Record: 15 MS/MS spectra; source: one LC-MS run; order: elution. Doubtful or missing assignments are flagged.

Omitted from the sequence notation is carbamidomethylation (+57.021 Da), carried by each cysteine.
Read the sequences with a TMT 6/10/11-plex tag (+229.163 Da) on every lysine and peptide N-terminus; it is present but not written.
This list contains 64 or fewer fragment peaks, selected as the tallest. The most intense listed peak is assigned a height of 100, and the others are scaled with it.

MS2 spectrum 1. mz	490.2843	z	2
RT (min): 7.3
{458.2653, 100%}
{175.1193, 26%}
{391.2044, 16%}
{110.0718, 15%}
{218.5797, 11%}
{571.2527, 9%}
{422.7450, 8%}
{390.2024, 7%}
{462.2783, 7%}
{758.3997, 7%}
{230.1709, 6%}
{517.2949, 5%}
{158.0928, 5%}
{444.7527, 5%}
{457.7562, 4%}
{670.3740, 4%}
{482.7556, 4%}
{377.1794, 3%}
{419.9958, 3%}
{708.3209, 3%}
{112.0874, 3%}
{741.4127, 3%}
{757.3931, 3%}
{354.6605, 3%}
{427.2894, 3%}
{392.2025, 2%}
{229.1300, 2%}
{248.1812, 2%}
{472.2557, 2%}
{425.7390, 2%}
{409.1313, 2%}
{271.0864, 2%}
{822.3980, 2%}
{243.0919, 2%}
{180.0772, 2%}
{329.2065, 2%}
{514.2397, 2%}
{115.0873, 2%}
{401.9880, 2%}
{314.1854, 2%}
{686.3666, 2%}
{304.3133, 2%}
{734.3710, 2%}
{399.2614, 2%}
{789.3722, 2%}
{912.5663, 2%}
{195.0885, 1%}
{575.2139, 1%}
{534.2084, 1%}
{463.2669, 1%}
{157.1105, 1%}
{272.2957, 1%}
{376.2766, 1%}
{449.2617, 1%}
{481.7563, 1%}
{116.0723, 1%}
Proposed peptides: none found
Neutral mass: 978.554 Da

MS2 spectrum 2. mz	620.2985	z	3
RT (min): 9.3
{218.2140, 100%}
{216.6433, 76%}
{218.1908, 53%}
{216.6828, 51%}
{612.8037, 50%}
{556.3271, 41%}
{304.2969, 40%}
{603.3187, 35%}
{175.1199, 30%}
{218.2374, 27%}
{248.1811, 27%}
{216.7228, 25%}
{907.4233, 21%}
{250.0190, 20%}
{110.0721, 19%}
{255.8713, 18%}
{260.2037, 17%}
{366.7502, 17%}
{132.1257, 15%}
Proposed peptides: unknown
Neutral mass: 1857.874 Da

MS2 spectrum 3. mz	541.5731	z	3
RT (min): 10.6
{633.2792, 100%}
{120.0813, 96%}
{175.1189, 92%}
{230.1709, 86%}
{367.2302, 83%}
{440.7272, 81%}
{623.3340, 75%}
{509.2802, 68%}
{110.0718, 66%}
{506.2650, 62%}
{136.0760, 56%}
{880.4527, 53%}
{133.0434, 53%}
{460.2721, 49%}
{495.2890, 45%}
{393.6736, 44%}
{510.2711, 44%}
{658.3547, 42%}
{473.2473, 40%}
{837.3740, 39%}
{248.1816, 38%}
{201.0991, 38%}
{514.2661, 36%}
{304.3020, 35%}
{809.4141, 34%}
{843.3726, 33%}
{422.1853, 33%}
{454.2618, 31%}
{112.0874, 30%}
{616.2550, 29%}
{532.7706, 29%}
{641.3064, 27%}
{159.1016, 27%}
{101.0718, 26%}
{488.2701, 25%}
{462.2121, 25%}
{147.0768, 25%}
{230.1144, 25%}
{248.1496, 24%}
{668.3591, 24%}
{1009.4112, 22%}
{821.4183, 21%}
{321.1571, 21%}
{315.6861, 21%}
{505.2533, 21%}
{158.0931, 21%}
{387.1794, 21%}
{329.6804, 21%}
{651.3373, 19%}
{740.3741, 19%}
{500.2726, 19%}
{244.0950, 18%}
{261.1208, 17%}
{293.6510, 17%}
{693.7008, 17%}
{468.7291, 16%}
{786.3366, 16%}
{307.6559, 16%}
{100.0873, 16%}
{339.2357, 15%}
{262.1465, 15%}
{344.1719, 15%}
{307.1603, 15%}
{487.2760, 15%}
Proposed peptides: no confident match
Neutral mass: 1621.697 Da

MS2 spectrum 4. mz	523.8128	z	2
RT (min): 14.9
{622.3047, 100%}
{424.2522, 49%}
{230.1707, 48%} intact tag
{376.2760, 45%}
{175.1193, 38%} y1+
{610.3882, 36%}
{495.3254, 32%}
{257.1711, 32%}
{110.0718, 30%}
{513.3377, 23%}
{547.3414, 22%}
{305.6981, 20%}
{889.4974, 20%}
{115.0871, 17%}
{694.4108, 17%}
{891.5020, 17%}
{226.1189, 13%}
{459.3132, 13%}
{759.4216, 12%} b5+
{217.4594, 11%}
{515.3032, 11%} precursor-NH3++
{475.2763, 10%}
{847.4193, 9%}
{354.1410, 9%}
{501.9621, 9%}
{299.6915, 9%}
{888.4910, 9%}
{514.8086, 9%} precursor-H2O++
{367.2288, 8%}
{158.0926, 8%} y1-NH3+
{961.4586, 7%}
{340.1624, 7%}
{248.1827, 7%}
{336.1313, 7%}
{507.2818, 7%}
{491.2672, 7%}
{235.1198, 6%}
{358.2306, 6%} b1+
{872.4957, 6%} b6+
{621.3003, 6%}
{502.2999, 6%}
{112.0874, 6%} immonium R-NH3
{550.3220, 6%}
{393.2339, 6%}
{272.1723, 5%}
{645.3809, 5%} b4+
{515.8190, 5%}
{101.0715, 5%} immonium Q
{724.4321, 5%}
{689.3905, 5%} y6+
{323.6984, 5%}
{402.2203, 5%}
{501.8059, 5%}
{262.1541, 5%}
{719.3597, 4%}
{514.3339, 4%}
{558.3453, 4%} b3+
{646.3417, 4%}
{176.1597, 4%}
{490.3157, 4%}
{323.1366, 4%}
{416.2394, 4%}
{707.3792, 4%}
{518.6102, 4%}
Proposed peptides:
1. QTVSNLR	low, 45%
2. something else	low, 55%
Neutral mass: 1045.611 Da

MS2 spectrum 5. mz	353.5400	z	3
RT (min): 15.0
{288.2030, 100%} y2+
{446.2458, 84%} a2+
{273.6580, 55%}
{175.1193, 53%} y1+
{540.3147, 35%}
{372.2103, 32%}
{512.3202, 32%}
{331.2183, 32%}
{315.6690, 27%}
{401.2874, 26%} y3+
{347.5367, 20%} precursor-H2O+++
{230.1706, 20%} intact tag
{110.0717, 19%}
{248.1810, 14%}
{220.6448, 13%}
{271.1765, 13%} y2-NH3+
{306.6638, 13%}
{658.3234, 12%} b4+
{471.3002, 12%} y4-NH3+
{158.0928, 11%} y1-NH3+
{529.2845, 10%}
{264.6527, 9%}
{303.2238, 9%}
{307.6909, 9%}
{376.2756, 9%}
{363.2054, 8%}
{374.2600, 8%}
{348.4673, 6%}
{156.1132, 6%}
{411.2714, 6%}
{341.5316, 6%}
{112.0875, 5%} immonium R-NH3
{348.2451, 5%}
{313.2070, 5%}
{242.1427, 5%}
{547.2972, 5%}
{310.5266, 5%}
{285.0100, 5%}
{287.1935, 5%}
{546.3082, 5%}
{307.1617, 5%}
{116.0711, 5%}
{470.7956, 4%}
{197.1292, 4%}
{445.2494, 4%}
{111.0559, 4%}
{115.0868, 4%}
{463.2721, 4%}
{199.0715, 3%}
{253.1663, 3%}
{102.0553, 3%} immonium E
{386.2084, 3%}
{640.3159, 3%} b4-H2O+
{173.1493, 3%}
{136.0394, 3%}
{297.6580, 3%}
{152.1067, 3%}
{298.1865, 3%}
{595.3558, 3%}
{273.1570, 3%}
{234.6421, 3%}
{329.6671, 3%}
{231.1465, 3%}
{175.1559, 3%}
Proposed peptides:
1. DEPSLLR	very low, 30%
2. something else	medium, 70%
Neutral mass: 1057.598 Da

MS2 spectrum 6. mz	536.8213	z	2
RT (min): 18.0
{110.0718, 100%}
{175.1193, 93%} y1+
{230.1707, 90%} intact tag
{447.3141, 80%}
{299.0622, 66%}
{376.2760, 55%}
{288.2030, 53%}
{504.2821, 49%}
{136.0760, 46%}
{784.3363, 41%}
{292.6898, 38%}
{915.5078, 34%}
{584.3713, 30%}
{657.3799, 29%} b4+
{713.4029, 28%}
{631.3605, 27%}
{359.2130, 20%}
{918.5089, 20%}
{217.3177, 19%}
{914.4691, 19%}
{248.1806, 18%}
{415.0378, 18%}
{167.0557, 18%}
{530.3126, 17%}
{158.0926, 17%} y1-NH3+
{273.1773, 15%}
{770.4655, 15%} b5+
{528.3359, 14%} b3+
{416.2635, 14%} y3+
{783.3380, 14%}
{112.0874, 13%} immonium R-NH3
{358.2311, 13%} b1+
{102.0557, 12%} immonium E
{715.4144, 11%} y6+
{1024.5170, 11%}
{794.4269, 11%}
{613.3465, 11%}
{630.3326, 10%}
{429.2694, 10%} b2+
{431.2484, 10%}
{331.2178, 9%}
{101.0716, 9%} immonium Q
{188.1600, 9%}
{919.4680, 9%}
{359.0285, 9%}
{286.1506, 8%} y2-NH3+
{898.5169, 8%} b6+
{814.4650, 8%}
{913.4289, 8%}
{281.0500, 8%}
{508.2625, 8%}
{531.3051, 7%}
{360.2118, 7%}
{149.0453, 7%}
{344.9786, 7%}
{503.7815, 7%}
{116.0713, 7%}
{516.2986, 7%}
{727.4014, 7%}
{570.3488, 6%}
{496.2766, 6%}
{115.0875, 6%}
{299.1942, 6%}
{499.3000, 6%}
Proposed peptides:
1. QAVELQR	medium, 70%
2. something else	very low, 30%
Neutral mass: 1071.628 Da

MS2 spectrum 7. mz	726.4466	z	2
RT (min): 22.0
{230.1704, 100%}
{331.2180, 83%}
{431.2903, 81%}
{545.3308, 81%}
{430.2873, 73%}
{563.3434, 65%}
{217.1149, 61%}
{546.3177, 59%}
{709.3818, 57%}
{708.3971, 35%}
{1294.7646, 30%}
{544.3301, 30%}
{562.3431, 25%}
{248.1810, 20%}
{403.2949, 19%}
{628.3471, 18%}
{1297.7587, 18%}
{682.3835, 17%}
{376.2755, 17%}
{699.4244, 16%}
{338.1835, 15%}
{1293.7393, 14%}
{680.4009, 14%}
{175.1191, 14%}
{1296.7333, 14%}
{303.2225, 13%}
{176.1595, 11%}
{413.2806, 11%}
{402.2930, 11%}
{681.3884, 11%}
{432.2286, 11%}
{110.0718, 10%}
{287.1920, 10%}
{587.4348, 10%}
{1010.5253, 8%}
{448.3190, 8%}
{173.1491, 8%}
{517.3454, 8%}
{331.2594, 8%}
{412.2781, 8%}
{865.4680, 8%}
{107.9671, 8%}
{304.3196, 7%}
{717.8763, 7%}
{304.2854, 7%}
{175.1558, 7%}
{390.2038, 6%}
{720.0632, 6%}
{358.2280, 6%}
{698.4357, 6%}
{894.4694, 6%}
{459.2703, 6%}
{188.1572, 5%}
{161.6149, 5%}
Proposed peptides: no peptide assigned
Neutral mass: 1450.879 Da

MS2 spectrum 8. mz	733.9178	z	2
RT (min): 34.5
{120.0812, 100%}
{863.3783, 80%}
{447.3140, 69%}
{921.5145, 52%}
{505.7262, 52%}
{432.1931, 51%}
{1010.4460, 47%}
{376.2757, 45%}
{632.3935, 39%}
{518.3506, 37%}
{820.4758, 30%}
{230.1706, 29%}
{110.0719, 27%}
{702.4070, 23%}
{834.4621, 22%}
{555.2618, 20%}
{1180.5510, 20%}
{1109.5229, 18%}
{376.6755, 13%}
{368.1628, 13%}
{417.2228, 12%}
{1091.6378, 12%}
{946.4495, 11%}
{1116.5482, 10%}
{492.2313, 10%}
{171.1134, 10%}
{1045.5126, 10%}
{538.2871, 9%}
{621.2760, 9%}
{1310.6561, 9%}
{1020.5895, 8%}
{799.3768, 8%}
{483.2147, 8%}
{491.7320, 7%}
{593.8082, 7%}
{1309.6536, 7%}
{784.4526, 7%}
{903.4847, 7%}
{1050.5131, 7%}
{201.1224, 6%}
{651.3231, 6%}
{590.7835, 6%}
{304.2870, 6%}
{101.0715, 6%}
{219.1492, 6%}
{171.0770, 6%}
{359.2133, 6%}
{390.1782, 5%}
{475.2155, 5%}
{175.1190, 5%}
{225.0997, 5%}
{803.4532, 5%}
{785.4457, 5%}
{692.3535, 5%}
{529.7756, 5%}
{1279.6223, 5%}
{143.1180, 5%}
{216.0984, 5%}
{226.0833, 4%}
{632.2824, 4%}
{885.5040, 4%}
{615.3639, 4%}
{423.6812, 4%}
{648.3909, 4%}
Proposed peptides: unidentified
Neutral mass: 1465.821 Da

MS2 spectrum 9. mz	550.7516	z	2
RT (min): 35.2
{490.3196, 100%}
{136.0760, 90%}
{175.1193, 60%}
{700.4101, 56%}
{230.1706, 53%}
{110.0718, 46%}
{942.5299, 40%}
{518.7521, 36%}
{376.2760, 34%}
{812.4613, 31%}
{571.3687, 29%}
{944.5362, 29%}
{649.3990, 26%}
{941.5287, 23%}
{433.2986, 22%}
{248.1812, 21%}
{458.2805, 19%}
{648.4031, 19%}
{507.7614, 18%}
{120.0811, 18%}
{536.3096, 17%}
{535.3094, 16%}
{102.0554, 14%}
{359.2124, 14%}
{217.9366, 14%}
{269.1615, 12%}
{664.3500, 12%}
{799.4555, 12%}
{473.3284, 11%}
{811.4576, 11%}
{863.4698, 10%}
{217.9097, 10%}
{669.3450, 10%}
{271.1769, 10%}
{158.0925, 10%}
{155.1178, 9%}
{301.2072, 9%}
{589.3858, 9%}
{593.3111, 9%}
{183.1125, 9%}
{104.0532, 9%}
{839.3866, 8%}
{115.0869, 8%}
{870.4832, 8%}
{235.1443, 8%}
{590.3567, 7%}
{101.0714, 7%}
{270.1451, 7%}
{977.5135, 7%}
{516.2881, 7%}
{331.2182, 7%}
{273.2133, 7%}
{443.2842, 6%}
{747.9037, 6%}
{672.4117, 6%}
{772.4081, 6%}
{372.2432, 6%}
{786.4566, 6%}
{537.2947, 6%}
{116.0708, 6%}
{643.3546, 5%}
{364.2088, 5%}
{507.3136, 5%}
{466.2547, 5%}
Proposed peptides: no peptide assigned
Neutral mass: 1099.489 Da

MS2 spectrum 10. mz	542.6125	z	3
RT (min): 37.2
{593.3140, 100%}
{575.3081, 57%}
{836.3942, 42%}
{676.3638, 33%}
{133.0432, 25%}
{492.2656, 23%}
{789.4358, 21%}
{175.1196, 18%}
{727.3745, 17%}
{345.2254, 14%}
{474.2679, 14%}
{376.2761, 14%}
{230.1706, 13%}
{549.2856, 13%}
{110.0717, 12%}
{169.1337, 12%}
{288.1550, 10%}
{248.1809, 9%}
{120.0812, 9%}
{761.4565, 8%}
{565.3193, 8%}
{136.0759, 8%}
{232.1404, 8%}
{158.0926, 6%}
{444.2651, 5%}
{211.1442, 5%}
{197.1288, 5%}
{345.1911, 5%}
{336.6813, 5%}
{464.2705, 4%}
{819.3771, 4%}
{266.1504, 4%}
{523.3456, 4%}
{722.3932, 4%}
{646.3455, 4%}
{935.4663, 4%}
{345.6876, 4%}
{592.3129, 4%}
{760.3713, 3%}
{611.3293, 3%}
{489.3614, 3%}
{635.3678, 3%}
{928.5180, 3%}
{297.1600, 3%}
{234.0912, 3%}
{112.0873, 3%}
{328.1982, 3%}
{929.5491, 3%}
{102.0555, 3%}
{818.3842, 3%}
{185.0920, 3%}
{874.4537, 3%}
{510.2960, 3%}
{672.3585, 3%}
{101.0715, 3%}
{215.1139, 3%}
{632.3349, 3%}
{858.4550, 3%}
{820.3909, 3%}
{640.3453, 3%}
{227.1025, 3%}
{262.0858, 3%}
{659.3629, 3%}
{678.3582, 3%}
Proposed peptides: no peptide assigned
Neutral mass: 1624.816 Da

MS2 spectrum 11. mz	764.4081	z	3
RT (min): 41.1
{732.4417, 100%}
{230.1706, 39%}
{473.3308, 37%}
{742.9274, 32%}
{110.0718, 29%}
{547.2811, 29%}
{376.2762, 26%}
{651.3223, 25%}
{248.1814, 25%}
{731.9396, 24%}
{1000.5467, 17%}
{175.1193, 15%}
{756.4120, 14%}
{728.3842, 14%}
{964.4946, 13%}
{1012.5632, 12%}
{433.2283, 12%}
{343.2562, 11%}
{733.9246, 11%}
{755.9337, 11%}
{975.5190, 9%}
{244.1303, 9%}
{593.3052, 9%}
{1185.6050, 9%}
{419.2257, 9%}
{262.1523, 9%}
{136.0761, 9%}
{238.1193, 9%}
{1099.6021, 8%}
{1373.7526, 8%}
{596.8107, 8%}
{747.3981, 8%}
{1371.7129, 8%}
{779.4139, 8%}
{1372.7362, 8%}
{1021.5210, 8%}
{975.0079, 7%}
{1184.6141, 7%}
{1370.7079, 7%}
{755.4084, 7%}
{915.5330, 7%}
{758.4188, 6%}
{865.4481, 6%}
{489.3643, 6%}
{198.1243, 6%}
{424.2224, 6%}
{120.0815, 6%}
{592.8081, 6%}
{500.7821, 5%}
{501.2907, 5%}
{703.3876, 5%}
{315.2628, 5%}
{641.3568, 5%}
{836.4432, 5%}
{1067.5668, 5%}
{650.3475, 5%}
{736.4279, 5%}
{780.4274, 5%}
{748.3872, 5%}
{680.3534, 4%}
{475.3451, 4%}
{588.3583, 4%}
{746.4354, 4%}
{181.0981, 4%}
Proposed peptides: unassigned
Neutral mass: 2290.202 Da

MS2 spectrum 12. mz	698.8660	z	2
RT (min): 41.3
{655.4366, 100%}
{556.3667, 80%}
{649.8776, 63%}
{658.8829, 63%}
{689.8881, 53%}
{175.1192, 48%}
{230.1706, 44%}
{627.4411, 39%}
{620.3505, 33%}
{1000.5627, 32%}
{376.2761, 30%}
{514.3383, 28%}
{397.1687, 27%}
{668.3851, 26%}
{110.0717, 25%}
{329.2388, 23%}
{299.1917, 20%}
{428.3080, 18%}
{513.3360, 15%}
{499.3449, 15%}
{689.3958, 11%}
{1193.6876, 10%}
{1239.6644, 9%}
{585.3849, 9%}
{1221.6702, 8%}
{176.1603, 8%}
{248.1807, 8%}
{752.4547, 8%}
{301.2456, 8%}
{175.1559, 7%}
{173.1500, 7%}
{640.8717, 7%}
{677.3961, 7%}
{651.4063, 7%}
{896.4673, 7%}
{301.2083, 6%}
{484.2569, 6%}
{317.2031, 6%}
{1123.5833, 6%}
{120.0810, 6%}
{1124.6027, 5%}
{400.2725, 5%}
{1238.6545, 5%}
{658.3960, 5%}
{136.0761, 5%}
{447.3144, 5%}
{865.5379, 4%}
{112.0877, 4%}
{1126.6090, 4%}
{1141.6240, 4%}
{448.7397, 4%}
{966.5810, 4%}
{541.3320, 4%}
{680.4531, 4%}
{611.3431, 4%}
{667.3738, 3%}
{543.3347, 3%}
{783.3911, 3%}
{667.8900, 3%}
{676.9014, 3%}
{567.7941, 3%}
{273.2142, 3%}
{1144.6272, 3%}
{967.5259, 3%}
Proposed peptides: not identified
Neutral mass: 1395.717 Da

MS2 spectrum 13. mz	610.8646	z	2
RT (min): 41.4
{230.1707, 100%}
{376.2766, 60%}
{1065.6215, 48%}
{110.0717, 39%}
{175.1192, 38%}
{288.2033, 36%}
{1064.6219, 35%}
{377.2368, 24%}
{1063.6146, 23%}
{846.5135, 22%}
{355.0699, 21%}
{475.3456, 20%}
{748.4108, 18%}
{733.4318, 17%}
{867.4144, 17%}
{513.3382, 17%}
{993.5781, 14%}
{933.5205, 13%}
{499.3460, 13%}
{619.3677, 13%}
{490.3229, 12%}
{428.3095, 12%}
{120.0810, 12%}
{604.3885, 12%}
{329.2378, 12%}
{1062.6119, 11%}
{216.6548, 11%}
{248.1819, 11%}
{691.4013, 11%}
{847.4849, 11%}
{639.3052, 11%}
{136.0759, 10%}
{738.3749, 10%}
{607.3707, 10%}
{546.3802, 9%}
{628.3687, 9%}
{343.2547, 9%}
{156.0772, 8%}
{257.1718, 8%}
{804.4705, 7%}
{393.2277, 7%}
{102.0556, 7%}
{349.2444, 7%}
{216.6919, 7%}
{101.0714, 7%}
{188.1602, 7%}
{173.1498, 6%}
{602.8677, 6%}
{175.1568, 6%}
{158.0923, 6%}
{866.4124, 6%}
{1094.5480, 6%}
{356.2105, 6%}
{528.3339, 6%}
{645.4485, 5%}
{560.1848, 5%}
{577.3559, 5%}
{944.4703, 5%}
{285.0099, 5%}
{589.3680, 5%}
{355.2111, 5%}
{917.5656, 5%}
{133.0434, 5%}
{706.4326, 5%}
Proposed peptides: no confident match
Neutral mass: 1219.715 Da

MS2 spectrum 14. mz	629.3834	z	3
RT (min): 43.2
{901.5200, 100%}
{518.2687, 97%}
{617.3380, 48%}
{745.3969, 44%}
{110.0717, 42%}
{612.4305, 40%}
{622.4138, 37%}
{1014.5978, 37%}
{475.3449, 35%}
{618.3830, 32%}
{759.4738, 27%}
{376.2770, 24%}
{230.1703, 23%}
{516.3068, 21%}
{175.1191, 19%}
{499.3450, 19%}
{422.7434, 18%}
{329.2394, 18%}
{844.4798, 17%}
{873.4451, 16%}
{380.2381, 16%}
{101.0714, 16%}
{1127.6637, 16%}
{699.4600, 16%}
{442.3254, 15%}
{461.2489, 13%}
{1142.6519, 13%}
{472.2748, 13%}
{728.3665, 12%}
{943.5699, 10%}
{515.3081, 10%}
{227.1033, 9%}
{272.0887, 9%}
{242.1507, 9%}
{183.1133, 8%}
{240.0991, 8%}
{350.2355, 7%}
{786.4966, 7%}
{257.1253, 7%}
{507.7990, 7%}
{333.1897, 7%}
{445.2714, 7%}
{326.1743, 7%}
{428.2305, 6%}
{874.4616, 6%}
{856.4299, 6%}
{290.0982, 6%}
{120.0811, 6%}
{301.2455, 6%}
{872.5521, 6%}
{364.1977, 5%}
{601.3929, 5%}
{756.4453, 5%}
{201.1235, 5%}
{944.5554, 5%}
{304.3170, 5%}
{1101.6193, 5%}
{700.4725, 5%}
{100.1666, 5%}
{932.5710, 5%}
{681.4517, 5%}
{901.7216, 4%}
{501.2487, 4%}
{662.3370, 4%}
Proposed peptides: unidentified
Neutral mass: 1885.128 Da
A peptide near this m/z would explain some peaks: VIGLSSDLQQVGGASAR [z=3] - y1+ (175.1191), y3+ (333.1897), b2+ (442.3254), y5+ (461.2489), b3+ (499.3450), y6+ (518.2687), b4+ (612.4305), y7+ (617.3380), b5+ (699.4600), y8+ (745.3969), b6+ (786.4966), b7+ (901.5200), b8+ (1014.5978)

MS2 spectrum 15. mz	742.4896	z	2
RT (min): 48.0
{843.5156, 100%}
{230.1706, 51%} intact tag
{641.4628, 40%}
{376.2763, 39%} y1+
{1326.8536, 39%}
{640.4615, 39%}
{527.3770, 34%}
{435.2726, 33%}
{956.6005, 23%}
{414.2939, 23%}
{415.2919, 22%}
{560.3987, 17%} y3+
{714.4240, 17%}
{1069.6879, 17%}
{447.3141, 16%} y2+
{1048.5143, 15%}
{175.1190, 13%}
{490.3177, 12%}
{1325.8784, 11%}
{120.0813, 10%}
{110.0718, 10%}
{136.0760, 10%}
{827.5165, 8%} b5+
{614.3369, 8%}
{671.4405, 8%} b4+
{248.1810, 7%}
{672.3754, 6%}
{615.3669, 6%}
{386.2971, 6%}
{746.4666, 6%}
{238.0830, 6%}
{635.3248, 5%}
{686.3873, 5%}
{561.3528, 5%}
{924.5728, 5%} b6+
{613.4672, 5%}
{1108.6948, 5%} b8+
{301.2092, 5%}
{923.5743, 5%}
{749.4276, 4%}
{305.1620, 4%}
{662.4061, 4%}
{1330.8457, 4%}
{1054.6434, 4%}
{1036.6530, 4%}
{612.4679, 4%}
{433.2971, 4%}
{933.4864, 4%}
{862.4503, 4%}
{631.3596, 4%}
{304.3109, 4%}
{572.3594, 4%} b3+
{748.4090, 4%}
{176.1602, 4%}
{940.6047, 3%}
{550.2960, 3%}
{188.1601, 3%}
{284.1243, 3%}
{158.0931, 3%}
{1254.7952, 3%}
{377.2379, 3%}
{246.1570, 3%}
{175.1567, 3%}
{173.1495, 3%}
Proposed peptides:
1. IQTVRPIAK	low, 60%
2. something else	low, 40%
Neutral mass: 1482.965 Da
Likely also present: FEELNADLFR [z=2] - y1+ (175.1190), y3+ (435.2726), y4+ (550.2960), b3+ (635.3248), b4+ (748.4090), b5+ (862.4503), b6+ (933.4864), b7+ (1048.5143)

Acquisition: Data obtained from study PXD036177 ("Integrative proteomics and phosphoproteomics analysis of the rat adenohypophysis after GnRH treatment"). Origin (species): Rattus norvegicus. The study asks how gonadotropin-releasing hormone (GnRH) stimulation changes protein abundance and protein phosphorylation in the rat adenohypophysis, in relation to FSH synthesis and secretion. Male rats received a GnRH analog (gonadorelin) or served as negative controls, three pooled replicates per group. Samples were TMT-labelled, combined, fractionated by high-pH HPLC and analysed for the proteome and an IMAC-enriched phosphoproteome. Sample conditions: material: adenohypophysis; multiplexed conditions: negative control and GnRH (gonadorelin) treated. Protein cleavage by trypsin. Which instrument and fragmentation? Q Exactive HF and HCD.